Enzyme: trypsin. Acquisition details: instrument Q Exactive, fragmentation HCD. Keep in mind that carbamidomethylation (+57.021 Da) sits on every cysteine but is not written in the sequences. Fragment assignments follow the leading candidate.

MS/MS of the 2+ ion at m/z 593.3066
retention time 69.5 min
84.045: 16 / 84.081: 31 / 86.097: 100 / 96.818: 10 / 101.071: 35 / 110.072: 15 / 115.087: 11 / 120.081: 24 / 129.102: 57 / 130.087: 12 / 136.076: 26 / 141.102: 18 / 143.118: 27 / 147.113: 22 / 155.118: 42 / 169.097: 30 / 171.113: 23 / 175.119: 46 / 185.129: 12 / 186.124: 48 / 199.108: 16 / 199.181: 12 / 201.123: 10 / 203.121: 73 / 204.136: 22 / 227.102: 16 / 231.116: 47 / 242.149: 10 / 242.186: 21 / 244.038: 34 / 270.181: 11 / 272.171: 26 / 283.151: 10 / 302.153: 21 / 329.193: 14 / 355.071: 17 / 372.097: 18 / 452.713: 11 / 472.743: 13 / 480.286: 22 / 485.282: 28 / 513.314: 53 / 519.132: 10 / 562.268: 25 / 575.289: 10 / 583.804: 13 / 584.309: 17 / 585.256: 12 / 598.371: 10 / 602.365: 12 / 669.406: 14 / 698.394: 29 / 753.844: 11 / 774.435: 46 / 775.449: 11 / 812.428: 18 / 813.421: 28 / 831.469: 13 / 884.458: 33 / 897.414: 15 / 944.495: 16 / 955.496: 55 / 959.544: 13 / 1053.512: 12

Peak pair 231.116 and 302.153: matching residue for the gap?
A difference of 71.037 is observed; it matches alanine (A), residue mass 71.037.

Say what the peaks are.
| m/z | ion |
|---|---|
| 175.119 | y1 +R |
| 513.314 | y4 +PQI |
| 698.394 | y6 +GQ |
| 813.421 | y7 +D |
| 884.458 | y8 +A |
| 955.496 | y9 +A |
| 231.116 | b2 +VM |
| 302.153 | b3 +A |
| 203.121 | a2 |
| 84.045 | imm. Q-NH3 |
| 86.097 | imm. L/I |
| 101.071 | imm. Q |

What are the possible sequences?
VMAADGQPQIR
Certainty: 0.99

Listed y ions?
y1, y4, y6, y7, y8 and y9.

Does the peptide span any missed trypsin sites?
No site was missed.

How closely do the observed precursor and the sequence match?
Theoretical m/z 593.3059; mass error +1.2 ppm.

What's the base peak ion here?
At m/z 86.097 the ion is imm. L/I, which denotes the immonium ion of leucine or isoleucine.